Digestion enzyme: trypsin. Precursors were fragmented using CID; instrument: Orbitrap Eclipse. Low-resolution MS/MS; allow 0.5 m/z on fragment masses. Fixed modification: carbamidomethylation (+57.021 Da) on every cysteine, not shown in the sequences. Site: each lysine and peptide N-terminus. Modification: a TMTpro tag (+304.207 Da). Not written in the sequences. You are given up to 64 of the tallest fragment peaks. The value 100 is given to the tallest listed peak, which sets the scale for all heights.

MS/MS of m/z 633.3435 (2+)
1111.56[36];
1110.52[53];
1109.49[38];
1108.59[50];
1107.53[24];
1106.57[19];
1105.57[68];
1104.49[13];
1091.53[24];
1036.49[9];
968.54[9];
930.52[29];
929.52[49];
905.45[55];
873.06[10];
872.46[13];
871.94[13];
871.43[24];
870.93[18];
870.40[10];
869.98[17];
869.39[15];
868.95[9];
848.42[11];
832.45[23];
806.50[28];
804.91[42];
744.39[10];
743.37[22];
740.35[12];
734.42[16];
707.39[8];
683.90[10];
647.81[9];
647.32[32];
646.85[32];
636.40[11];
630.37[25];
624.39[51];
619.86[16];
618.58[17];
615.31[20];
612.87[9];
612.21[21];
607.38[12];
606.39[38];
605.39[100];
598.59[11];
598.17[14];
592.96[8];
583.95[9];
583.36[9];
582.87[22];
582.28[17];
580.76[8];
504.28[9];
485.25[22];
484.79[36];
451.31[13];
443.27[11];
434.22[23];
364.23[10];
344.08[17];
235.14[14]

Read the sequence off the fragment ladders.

The precursor m/z of 633.3435 at charge 2+ translates to a neutral mass of 1264.672 Da.

Reading from the N-terminal end, the b series starts at a proton (1.007):
b1 434.22: +433.21 = E with the terminal +304.21
b3 636.40: +202.18 = a gap (could be A + M, or D + S, or T + T, in either order)
b4 707.39: +70.99 = A
b5 806.50: +99.11 = V
b6 905.45: +98.95 = V
b7 1091.53: +186.08 = W
Interval from the last b ion to the full peptide (MH+ less H2O): 156.14 = R

That gives E(202.18 Da)AVVWR; these steps do not settle the rest.

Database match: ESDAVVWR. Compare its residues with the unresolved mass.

SD accounts for the 202.18 gap (calc. 202.059).
Its calculated mass is 1264.674 Da, and the precursor gives 1264.672.

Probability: 0.99
Annotated peaks:
905.45: b_6
624.39: prec-H2O++
806.50: b_5
630.37: y_5
1091.53: b_7
832.45: y_7
434.22: b_1
636.40: b_3
443.27: y_3-NH3
707.39: b_4